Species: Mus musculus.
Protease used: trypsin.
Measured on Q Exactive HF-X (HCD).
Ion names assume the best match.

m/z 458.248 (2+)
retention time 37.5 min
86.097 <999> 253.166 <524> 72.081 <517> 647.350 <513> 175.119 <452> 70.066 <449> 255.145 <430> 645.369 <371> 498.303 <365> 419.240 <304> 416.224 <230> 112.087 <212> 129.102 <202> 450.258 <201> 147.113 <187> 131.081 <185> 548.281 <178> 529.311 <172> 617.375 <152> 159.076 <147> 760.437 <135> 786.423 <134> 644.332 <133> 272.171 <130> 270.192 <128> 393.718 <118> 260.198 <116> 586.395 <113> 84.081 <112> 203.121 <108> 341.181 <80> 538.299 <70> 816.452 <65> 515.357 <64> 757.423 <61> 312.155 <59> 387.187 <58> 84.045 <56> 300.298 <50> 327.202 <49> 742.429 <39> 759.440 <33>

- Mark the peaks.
  y_1 +R 175.119 | y_4 +GPS 416.224 | y_5 +I 529.311 | y_6 +D 644.332 | y_7 +L 757.423 | b_2 +SA 159.076 | b_4 +LD 387.187 | a_2 131.081 | imm P 70.066 | imm L/I 86.097 | imm R-NH3 112.087

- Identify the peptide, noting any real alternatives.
  SALDIGPSR
Posterior probability: 98%
Probable co-eluting peptide: LRVEFPR [z=2] - b_2 270.192 | y_2 272.171 | y_3 419.240 | b_4 498.303 | y_4 548.281 | b_5 645.369 | y_5 647.350 | b_6 742.429